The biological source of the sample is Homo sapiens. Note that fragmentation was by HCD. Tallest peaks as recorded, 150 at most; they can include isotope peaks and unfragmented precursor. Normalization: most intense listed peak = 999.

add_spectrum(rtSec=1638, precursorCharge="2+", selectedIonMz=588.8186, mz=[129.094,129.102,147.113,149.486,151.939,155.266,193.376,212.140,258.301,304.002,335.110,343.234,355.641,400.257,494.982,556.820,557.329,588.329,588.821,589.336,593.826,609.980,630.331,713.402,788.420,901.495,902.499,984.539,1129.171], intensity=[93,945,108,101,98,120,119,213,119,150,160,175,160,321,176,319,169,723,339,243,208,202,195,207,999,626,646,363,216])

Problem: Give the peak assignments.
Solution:
147.11,y1+ +K
343.23,y3+ +PV
400.26,y4+ +G
788.42,y8+
901.50,y9+ +I
129.10,y1-H2O+
984.54,y10-CH4SO+
212.14,b2-CH4SO+
630.33,b6-H2O+
556.82,parent-CH4SO++
588.82,parent++
902.50,y9+ M+1

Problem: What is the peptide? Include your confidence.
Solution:
1. KM(ox)ISATEGPVK: 99%

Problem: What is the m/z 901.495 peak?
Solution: m/z 901.495, ion y9+, the last 9 residues (ISATEGPVK), charge 1+.